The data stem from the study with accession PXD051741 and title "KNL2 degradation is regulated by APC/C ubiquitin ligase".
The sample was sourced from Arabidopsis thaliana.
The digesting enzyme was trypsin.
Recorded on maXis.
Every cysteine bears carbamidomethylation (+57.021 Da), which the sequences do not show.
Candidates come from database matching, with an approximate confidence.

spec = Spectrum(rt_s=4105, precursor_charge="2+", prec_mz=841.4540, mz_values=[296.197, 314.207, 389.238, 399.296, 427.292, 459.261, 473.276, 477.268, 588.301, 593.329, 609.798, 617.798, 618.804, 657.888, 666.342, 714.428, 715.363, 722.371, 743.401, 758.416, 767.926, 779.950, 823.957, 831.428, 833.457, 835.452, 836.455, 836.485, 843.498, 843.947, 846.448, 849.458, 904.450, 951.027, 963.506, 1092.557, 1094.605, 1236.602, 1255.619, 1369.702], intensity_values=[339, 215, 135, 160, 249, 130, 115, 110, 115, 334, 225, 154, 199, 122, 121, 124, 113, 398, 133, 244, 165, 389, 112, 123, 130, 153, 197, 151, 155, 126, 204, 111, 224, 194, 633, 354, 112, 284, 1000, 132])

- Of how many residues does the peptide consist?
  Number of residues: 14.

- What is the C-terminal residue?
  Lysine [K].

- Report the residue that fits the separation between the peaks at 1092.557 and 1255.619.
  Between the peaks lies a gap of 163.062, matching tyrosine (Y), for which the residue mass is 163.063.

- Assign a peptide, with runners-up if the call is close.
  LSILYEQIEGFLEK [firm]

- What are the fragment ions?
  1255.62 (y10); 963.51 (y8); 722.37 (y6); 1092.56 (y9); 296.20 (b3-H2O); 593.33 (y5); 427.29 (b4); 314.21 (b3); 399.30 (a4); 835.45 (y7); 389.24 (y3); 477.27 (SILY internal)

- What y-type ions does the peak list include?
  y3, y5, y6, y7, y8, y9 and y10.

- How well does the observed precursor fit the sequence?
  The calculated m/z comes out at 841.4560, for an error of -2.4 ppm.